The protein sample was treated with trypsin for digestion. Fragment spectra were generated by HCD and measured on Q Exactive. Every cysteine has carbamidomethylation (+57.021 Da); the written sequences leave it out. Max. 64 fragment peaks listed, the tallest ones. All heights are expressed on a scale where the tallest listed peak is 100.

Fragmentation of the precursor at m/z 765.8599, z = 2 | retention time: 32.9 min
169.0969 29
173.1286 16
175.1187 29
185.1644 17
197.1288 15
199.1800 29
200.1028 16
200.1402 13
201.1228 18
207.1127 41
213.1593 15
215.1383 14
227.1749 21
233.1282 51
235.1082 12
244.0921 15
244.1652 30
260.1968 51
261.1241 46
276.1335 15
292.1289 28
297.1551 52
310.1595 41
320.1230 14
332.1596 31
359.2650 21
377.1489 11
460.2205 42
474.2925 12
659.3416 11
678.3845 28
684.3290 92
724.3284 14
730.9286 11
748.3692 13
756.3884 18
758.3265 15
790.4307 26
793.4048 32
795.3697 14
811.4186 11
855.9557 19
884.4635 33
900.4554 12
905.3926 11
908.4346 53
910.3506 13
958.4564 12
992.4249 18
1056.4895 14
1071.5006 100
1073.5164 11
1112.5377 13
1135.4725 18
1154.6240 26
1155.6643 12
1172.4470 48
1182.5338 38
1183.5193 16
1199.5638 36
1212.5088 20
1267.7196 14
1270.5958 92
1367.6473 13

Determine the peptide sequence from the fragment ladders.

Given a precursor m/z of 765.8599 and a charge of 2+, the neutral mass equals 1529.705 Da.

y series, C-terminal residue first, counted from water plus a proton (19.018):
y2 260.1968: +241.1790 = a gap consistent with K + L/I
y3 359.2650: +99.0682 = V
y4 474.2925: +115.0275 = D
y6 678.3845: +204.0920 = a gap consistent with F + G
y7 793.4048: +115.0203 = D
y8 908.4346: +115.0298 = D
y9 1071.5006: +163.0660 = Y
y10 1199.5638: +128.0632 = Q
y11 1270.5958: +71.0320 = A
y12 1367.6473: +97.0515 = P
The whole peptide (MH+) lies 163.07 above the last y ion, matching Y

b series (read from the N-terminus; start 1.007, a proton):
b2 261.1241: +260.1168 = a gap consistent with L/I + M(+15.99), or P + Y
b3 332.1596: +71.0355 = A
b4 460.2205: +128.0609 = Q
b? 910.3506: +450.1301 = an open gap
b? 1172.4470: +262.0964 = a gap consistent with D + F, or M + M
The whole peptide (MH+ - H2O) lies 340.25 above the last b ion, matching an open gap

Joining the ladders at b 910.3506 and y 678.3845: 57.02 = G
Joining the ladders at b 910.3506 and y 474.2925: 147.08 = F

What the steps support is YPAQYDDGFDV[241.1790 Da]; they leave the rest open.

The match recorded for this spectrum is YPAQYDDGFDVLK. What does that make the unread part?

241.1790: LK, 241.179 by calculation
Its calculated mass is 1529.704 Da, and the precursor gives 1529.705.

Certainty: secure, 99%
Annotated peaks: 260.1968 is y_2, 359.2650 is y_3, 474.2925 is y_4, 678.3845 is y_6, 793.4048 is y_7, 908.4346 is y_8, 1071.5006 is y_9, 1199.5638 is y_10, 1270.5958 is y_11, 1367.6473 is y_12, 684.3290 is y_12²⁺, 261.1241 is b_2, 332.1596 is b_3, 460.2205 is b_4, 910.3506 is b_8, 1172.4470 is b_10, 1182.5338 is y_10-NH3, 233.1282 is a_2, 169.0969 is internal PA, 185.1644 is internal VL-CO, 200.1028 is internal AQ, 213.1593 is internal VL, 292.1289 is internal QY, 297.1551 is internal PAQ, 320.1230 is internal DGF